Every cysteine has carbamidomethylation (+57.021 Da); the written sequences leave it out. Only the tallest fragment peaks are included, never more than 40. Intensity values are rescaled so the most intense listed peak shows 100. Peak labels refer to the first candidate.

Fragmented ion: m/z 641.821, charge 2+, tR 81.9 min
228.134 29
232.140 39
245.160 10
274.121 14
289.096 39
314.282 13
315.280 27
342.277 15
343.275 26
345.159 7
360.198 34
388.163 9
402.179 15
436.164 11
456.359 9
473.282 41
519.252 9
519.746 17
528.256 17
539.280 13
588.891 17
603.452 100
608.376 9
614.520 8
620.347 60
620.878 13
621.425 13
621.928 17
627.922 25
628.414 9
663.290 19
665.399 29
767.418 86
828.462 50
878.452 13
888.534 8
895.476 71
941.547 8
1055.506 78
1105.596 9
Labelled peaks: y2 232.140; y3 360.198; y4 473.282; y5 620.347; y6 767.418; y7 895.476; y8 1055.506; y8++ 528.256; b2 228.134; b3 388.163; b5 663.290; y7-NH3 878.452; y8-NH3++ 519.746; internal IC 274.121; internal CQ 289.096; internal ICQ 402.179; internal CQF 436.164
Assignment: (carb)-AICQFFLQGR (prob. 0.99)
PTMs: carbamylation on the N-terminus | Formula: C57H87N17O15S | Species: Homo sapiens | Order taken from the database: A1-I2, G9-R10

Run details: The sample was sourced from Homo sapiens. The digest was prepared with trypsin. These are HCD spectra.